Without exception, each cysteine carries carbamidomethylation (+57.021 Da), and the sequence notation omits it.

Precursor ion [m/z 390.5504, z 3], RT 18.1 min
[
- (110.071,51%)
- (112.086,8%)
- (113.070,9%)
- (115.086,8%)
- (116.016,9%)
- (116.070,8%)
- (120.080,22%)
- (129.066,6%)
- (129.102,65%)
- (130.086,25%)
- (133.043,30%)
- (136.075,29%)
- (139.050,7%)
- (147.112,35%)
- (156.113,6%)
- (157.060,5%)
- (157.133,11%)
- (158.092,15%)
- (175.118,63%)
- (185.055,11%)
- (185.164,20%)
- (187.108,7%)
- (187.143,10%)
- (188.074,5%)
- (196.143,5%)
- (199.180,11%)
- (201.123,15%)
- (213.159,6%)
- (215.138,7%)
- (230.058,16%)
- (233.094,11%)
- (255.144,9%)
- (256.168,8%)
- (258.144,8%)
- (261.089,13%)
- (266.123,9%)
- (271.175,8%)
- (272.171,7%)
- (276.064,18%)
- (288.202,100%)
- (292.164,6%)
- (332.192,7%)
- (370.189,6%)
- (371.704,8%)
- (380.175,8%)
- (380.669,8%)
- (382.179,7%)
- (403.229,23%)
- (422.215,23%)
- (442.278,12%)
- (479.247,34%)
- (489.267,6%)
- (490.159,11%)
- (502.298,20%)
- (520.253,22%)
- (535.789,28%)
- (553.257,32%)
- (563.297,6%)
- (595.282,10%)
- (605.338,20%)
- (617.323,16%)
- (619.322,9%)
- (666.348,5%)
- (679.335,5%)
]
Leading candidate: VLNTHYVAPR
How sure: 0.99
Share of listed intensity explained: 30%
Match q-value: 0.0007
Measured neutral mass: 1168.629 Da
Peptide ends: one end was not made by the enzyme
Stretches of unproven order: N3-T4, V7-A8
Explained peaks: 110.07 immonium H | 112.09 immonium R-NH3 | 136.08 immonium Y | 158.09 y1-NH3 | 175.12 y1 | 185.16 a2 | 213.16 b2 | 255.14 y2-NH3 | 272.17 y2 | 371.70 y6^2 | 442.28 y4 | 479.25 y8^2 | 489.27 b9-H2O^2 | 535.79 y9^2 | 605.34 y5

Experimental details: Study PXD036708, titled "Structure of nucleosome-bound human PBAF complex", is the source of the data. Derived from Homo sapiens. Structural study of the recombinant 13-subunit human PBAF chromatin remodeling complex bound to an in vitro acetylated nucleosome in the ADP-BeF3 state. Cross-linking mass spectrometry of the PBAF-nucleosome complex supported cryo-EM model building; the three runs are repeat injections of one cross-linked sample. Protease used: trypsin. Peptides were fragmented with HCD and the spectra were recorded on Q Exactive.